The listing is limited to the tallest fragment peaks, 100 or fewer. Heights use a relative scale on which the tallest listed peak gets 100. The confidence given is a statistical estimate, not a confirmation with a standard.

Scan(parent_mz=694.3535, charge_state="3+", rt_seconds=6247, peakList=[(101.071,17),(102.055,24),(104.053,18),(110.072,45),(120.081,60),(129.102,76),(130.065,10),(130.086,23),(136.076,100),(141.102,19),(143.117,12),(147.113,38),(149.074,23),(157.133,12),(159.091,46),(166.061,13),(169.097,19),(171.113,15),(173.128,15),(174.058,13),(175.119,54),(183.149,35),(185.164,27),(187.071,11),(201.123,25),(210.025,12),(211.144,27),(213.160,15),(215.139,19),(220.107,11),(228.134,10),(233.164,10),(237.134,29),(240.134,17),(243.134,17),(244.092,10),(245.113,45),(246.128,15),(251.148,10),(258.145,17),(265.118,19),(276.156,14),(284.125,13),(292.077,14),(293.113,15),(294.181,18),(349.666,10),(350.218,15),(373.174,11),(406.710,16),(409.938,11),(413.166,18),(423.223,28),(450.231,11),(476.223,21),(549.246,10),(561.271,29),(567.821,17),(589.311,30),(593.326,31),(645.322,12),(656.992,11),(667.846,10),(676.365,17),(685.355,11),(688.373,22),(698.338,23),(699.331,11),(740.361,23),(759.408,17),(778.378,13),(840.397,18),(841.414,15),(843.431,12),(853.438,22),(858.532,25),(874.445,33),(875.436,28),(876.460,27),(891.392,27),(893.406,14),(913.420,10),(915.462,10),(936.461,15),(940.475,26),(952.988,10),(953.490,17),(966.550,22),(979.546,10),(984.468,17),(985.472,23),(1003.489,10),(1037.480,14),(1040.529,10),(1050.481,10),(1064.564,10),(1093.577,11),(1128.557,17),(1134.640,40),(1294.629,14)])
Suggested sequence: IPADEKEGLSTSLM[+15.9949]GIFEK [99%]
Modifications: oxidation on M14
Molecular formula: C91H149N21O32S
Calculated monoisotopic mass: 2080.0398 Da
Precursor error: -0.6 ppm
Protein: Rab GDP dissociation inhibitor (DPMN_121140, A0A9D4GSZ6)
Measured neutral mass: 2080.039 Da
Order not shown by the fragments: A3-G8, G15-I16
Explained peaks:
| m/z | ion |
|---|---|
| 147.113 | y1 |
| 276.156 | y2 |
| 423.223 | y3 |
| 593.326 | y5 |
| 740.361 | y6 |
| 853.438 | y7 |
| 940.475 | y8 |
| 1128.557 | y10 |
| 984.468 | y18^2+ |
| 211.144 | b2 |
| 840.397 | b8 |
| 953.490 | b9 |
| 1040.529 | b10 |
| 129.102 | y1-H2O |
| 130.086 | y1-NH3 |
| 258.145 | y2-H2O |
| 676.365 | y6-CH4SO |
| 1064.564 | y10-CH4SO |
| 936.461 | b9-NH3 |
| 183.149 | a2 |
| 284.125 | internal-PAD |
| 413.166 | internal-PADE |
| 102.055 | imm. E |
| 104.053 | imm. M |
| 120.081 | imm. F |

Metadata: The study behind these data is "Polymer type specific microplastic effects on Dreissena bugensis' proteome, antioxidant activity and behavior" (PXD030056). The sample derives from Dreissena rostriformis bugensis. Digestive gland lysed in urea/thiourea/CHAPS buffer, sonicated, reduced, alkylated and trypsin-digested in solution; nano-LC on PepMap C18 (50 cm) with 170 min gradient; Q Exactive HF-X data-dependent acquisition, top 15. Conditions of this sample: material: digestive gland. The digesting enzyme was trypsin. The mass spectrometer used for acquisition was Q Exactive HF-X.